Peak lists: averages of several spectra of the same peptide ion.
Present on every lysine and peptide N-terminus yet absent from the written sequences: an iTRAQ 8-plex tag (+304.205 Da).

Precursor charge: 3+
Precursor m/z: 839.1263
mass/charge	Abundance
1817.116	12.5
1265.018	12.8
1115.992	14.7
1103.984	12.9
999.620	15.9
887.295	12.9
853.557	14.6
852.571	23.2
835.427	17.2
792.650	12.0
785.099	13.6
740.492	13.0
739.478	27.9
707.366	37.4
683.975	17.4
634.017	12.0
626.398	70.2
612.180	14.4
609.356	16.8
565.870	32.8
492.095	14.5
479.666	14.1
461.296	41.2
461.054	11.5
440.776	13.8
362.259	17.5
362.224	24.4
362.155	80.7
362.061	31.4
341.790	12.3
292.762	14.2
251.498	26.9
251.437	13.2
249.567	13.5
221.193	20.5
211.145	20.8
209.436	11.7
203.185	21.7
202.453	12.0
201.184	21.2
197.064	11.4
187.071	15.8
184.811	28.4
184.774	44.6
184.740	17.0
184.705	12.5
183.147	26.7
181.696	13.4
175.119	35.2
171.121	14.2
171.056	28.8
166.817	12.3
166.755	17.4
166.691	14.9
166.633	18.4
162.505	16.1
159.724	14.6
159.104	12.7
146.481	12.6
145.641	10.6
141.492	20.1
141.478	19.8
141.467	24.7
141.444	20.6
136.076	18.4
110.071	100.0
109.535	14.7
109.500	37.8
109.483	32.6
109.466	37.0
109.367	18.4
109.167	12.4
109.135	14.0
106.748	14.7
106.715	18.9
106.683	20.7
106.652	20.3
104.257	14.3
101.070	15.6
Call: GVMDQTVGEGTHFLIPILQR
Reliability: 90%
Modified residues: only the fixed ones; Chemical formula: C105[13C]7H183N30[15N]O32S; Theoretical neutral mass: 2514.3571 Da; Matched intensity: 26%; Cleavages seen: 9 of 19; Protein match: Prohibitin-3, mitochondrial (PHB3, O04331); Organism: Arabidopsis thaliana
Assignments: y1 = 175.119, y5 = 626.398, y6 = 739.478, y7 = 852.571, y8 = 999.620, b1 = 362.224, b2 = 461.296, b4 = 707.366, b5 = 835.427, y5-NH3 = 609.356, imm. Q = 101.070, imm. H = 110.071, y6 M+1 = 740.492

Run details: The sample analysed here came from Arabidopsis thaliana. Frag. method: HCD.